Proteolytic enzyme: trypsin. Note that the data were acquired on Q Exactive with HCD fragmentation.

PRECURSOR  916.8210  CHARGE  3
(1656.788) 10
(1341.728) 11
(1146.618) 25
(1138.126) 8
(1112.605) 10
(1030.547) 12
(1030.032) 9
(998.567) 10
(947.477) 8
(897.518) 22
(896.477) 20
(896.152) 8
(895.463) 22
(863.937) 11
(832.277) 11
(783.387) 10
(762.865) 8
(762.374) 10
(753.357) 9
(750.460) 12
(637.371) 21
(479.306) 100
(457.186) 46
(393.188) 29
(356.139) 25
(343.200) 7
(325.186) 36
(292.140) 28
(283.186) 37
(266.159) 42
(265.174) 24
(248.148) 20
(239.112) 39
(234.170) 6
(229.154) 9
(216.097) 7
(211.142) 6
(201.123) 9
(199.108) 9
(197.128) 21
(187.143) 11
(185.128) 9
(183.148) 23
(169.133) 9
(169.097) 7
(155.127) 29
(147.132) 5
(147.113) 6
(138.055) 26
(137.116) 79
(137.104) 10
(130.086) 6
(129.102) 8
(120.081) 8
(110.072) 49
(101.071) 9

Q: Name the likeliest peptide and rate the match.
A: {"AM(ox)HTPK(+8)PAVGEEK(+8)DINTFLGTPVQK(+8)": "good"}

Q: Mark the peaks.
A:
101.071	immonium Q
110.072	immonium H
120.081	immonium F
137.116	y1-H2O
155.127	y1
169.097	PA internal
169.133	PV-CO internal
197.128	PV internal
199.108	TP internal
216.097	NT internal
234.170	PK(+8) internal
239.112	HT internal
265.174	y2-H2O
266.159	y2-NH3
283.186	y2
292.140	b3-CH4SO
325.186	PVQ internal
356.139	b3
393.188	b4-CH4SO
457.186	b4
479.306	y4
637.371	y6
750.460	y7
762.374	b14^2
896.477	y16^2
897.518	y8
998.567	y9
1112.605	y10
1138.126	y21-NH3^2
1146.618	y21^2

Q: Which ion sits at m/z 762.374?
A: It is b14^2 at m/z 762.374: the first 14 residues (AMHTPKPAVGEEKD), charge 2+.